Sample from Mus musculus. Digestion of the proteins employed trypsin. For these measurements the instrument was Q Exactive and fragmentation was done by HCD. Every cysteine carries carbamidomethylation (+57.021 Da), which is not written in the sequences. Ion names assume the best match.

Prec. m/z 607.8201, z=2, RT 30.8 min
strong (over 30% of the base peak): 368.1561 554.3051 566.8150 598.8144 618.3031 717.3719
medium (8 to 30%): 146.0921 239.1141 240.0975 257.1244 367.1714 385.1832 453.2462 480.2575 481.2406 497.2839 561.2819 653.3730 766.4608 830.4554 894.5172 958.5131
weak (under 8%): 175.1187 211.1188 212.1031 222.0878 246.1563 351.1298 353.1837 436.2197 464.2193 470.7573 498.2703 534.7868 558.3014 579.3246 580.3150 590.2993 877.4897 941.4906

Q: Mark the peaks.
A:
y_1+ 175.1187
y_2+ 246.1563
y_5+ 561.2819
y_6+ 618.3031
y_7+ 717.3719
y_8+ 830.4554
y_9+ 958.5131
b_2+ 257.1244
b_3+ 385.1832
b_4+ 498.2703
y_5-CH4SO+ 497.2839
y_6-CH4SO+ 554.3051
y_7-CH4SO+ 653.3730
y_8-CH4SO+ 766.4608
y_9-CH4SO+ 894.5172
y_9-NH3+ 941.4906
b_2-H2O+ 239.1141
b_2-NH3+ 240.0975
b_3-H2O+ 367.1714
b_3-NH3+ 368.1561
b_4-H2O+ 480.2575
b_4-NH3+ 481.2406
b_5-H2O+ 579.3246
b_5-NH3+ 580.3150
parent-H2O++ 598.8144

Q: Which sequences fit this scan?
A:
* QQQLVGPAM[+15.9949]AR (99%)

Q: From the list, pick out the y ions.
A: y1, y2, y5, y6, y7, y8 and y9.